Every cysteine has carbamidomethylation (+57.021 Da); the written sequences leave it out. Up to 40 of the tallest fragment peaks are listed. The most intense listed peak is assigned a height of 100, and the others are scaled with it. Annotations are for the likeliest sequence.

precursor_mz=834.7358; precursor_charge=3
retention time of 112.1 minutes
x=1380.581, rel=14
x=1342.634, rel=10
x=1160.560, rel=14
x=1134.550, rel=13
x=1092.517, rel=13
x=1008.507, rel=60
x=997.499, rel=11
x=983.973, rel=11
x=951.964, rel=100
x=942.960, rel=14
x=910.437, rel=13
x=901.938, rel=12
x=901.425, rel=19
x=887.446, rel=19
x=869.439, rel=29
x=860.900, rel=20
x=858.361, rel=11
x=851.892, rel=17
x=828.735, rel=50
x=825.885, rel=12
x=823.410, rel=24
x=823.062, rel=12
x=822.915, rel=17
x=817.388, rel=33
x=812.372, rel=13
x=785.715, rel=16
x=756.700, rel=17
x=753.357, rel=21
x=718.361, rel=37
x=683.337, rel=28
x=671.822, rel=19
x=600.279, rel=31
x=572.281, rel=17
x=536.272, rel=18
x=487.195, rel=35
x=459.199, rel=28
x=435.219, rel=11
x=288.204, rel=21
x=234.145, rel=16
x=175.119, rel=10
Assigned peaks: 234.145 (y2), 435.219 (y4), 536.272 (y5), 683.337 (y6), 869.439 (y8), 997.499 (y9), 1160.560 (y10), 822.915 (y15++), 887.446 (y16++), 951.964 (y17++), 1008.507 (y18++), 718.361 (y19+++), 1134.550 (y20++), 756.700 (y20+++), 785.715 (y21+++), 487.195 (b4), 600.279 (b5), 858.361 (b7), 1342.634 (b12), 671.822 (b12++), 753.357 (b13++), 817.388 (b14++), 860.900 (b15++), 910.437 (b16++), 983.973 (b17++), 942.960 (y17-H2O++), 851.892 (b15-H2O++), 901.425 (b16-H2O++), 459.199 (a4), 572.281 (a5), 828.735 (precursor-H2O+++), 823.410 (y15++ isotope)
Peptide call: FSDHIEEGRASIYQSVFTNSSK
Estimated confidence: very high, 99%
Mods: none; Chemical formula: C109H164N30O38; Monoisotopic mass: 2501.1823 Da; Precursor error: +1.3 ppm; Intensity explained: 88%; Bonds covered: 15 of 21; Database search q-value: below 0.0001; Protein: Flavin-containing monooxygenase 3 (Fmo3, P97501); Residues: 43-64; Species: Mus musculus; Observed mass: 2501.186 Da; Stretches of unproven order: G8-I12, N19-S20, S21-K22

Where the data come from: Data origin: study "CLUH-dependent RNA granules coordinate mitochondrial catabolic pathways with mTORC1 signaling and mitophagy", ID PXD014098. Taxon: Mus musculus. Recorded for this sample: material: primary hepatocytes; genotype: liver-specific Cluh knockout. Proteolytic enzyme: trypsin. MS/MS on Q Exactive, fragmentation by HCD.